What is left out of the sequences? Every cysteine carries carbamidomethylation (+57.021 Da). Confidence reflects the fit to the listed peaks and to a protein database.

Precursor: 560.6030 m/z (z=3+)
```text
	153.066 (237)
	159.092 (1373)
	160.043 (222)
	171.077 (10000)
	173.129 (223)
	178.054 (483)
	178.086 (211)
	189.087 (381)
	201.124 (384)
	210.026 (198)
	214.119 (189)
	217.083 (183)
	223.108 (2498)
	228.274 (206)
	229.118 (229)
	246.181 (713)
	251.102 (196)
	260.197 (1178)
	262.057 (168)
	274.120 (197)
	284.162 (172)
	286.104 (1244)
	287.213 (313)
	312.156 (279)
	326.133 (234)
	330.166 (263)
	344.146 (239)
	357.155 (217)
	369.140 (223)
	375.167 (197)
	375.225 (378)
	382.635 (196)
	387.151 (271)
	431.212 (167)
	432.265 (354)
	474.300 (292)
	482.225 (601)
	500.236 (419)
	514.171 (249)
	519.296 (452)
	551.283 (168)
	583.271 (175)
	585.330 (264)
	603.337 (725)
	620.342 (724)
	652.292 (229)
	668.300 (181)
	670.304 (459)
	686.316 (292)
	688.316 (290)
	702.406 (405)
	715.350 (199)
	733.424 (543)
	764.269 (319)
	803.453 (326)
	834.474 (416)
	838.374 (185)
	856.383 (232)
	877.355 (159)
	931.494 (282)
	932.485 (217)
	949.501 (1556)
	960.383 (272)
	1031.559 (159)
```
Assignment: SYM(ox)NHDLTVEVDLK
Est. probability: 0.99
Mods: oxidation on M3
Monoisotopic mass: 1678.7872 Da
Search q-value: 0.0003
Residues whose order the peaks leave open: S1-Y2, M3-H5, L13-K14
Assignments:
223.108 a2
260.197 y2
603.337 y5
702.406 y6
375.225 y3
803.453 y7
764.269 b6
474.300 y4
312.156 internal DLT-H2O
960.383 b8-H2O
585.330 y5-H2O
330.166 internal DLT
514.171 internal M(ox)NHD
344.146 internal EVD
326.133 internal EVD-H2O
715.350 y12++
251.102 b2
382.635 b6++
877.355 b7
1031.559 y9

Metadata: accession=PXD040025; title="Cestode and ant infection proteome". Sample organism: Temnothorax nylanderi. Digestion enzyme: trypsin. Tandem mass spectra were obtained on Q Exactive HF by means of HCD fragmentation.